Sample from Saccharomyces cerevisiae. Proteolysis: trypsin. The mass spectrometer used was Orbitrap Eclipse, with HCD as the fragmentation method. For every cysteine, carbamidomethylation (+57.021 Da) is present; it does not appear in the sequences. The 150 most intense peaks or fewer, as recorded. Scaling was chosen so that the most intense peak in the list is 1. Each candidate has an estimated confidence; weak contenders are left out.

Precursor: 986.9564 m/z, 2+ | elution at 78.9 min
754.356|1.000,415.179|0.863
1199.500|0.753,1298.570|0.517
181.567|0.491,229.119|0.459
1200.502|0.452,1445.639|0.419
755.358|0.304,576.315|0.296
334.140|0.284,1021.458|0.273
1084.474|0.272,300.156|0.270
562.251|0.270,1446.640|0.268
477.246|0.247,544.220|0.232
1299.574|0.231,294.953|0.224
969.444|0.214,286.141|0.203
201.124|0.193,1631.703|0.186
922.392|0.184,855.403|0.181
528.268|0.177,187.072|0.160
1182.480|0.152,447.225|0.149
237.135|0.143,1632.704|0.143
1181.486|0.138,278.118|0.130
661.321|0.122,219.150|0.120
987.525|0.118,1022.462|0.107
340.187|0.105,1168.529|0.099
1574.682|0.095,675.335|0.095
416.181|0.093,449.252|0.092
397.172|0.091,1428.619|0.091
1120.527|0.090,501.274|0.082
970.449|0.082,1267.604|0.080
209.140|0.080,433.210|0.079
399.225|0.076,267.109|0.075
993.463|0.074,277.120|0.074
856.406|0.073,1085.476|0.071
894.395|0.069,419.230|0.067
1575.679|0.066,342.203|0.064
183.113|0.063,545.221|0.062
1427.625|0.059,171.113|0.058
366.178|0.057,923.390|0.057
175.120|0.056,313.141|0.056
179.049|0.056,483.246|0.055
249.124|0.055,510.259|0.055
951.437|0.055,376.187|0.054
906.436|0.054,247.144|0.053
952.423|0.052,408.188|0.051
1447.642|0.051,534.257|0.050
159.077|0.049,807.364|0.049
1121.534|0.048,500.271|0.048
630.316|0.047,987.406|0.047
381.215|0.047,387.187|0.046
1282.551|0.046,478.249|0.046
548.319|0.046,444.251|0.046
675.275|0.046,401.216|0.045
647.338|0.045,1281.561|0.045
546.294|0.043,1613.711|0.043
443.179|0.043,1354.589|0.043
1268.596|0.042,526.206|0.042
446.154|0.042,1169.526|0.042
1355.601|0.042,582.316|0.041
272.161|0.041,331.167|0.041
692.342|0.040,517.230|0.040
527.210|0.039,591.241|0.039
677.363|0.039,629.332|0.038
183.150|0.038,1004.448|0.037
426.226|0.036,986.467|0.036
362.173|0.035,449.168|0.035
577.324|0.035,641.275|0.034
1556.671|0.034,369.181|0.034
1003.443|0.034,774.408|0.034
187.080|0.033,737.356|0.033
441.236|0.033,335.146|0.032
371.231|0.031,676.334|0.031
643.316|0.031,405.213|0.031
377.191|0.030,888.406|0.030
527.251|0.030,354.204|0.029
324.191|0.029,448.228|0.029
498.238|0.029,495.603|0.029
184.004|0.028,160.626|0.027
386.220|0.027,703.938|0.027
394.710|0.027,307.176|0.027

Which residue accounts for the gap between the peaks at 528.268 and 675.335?
Measured gap 147.067 versus residue mass 147.068: a match to phenylalanine (F).

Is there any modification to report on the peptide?
Nope.

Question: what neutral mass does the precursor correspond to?
It is 1971.898 Da, since (m/z − 1.00728) × 2 gives that value.

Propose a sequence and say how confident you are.
#1 IDLGEFVDDNTPLEHVC (confidence 0.99)

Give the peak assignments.
754.356: y6
415.179: y3
1199.500: y10
1298.570: y11
229.119: b2
1200.502: y10 M+1
1445.639: y12
755.358: y6 M+1
576.315: internal PLEHV
334.140: internal GEF
1084.474: y9
300.156: internal LGE
1446.640: y12 M+1
477.246: internal PLEH
544.220: y4
1299.574: y11 M+1
969.444: y8
286.141: internal DLG
201.124: a2
1631.703: y14
855.403: y7
528.268: b5
187.072: internal GE
1182.480: y10-17
447.225: internal LGEF
237.135: internal HV
1632.704: y14 M+1
1181.486: y10-18
278.118: y2
219.150: internal FV-28
340.187: internal PLE
1574.682: y13
675.335: b6
416.181: y3 M+1
1428.619: y12-17
970.449: y8 M+1
209.140: internal HV-28
433.210: internal GEFV
399.225: b4
267.109: internal EH
277.120: internal EF
856.406: y7 M+1
1085.476: y9 M+1
1575.679: y13 M+1
342.203: b3
545.221: y4 M+1
1427.625: y12-18
171.113: internal LG
366.178: internal EHV
179.049: y1
249.124: internal EF-28
510.259: b5-18
951.437: y8-18
376.187: internal EFV
247.144: internal FV
952.423: y8-17
1447.642: y12 M+2
159.077: internal GE-28
500.271: a5
381.215: b4-18
478.249: internal PLEH M+1
647.338: a6
526.206: y4-18
446.154: internal DDNT
362.173: internal FVD
641.275: y11-17^2+
1556.671: y13-18
774.408: b7
441.236: internal TPLE
335.146: internal GEF M+1
371.231: a4
676.334: b6 M+1
377.191: internal EFV M+1
324.191: b3-18
448.228: internal LGEF M+1

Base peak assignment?
At m/z 754.356 the ion is y6, which denotes the last 6 residues (PLEHVC), charge 1+.

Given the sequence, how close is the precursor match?
theoretical_mz=986.9515; error=+5.0 ppm.